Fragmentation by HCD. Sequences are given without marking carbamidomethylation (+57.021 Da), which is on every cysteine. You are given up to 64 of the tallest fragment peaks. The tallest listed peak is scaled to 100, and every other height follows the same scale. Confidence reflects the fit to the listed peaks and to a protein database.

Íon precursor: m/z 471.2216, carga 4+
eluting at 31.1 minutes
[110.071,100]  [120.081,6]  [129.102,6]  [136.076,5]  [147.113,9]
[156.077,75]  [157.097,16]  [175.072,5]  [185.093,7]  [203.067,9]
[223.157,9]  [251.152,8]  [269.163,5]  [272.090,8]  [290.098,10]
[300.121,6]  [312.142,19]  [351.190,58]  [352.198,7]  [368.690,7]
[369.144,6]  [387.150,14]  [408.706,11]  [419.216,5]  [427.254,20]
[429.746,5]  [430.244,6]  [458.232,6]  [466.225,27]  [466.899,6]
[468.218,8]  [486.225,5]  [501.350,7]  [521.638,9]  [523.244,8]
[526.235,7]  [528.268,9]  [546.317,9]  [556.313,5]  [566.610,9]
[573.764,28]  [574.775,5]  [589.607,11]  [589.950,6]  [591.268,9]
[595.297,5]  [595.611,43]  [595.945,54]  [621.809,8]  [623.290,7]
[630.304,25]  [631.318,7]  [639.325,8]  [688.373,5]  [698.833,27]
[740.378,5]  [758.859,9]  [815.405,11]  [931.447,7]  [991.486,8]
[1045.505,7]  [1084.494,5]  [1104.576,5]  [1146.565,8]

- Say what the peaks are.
  y1 = 156.077; y2 = 269.163; y5++ = 351.190; y6++ = 408.706; y7 = 931.447; y7++ = 466.225; y8++ = 523.244; y9++ = 573.764; y10++ = 630.304; y11++ = 698.833; y13+++ = 528.268; y14+++ = 566.610; y15+++ = 595.611; b2 = 185.093; b3 = 300.121; b4 = 387.150; b5 = 486.225; b6 = 623.290; b6++ = 312.142; b7++ = 368.690; b8++ = 419.216; b11++ = 591.268; y2-H2O = 251.152; b4-H2O = 369.144; b5-H2O = 468.218; a2 = 157.097; SD-CO internal = 175.072; SD internal = 203.067; HIT internal = 352.198; immonium H = 110.071; immonium F = 120.081; y15+++ isotope = 595.945

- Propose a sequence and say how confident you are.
  - PSDSVHITNDDERFLH [confident, 99%]

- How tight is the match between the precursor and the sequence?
  The deviation from the calculated m/z of 471.2236 is -4.2 ppm.